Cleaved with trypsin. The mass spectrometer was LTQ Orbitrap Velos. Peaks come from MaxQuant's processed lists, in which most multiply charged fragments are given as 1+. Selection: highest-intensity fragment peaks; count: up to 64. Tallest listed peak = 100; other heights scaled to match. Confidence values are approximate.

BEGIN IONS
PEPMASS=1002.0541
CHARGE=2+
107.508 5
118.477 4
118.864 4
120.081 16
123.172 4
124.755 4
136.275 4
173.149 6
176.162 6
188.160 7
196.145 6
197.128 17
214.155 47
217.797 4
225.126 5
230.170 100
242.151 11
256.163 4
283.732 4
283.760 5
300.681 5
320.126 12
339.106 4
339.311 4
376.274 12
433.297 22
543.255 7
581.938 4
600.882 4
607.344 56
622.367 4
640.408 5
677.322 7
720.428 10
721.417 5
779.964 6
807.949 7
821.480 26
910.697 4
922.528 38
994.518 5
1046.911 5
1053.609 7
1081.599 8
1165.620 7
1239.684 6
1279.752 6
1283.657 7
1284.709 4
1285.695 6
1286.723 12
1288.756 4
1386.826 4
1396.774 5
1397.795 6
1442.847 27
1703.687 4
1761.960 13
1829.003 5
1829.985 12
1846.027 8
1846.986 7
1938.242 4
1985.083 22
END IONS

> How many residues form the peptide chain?
Residues: 13.

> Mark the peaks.
Imm-F	120.081
a2	214.155
b2-NH3	225.126
cleaved tag	230.170
b2	242.151
int. FGD	320.126
y1	376.274
y2	433.297
b5-H2O	543.255
y3	607.344
y4	720.428
y10++	807.949
y5	821.480
y6	922.528
b7	1081.599
b8-NH3	1165.620
b10	1396.774
y8	1442.847
y11	1761.960

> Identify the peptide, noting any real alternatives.
QIFGDYK[+229.1629]TTIC[+71.0371]GK[+229.1629]
Assignment confidence: confident

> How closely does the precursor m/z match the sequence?
The error is -1.3 ppm, given a calculated m/z of 1002.0554.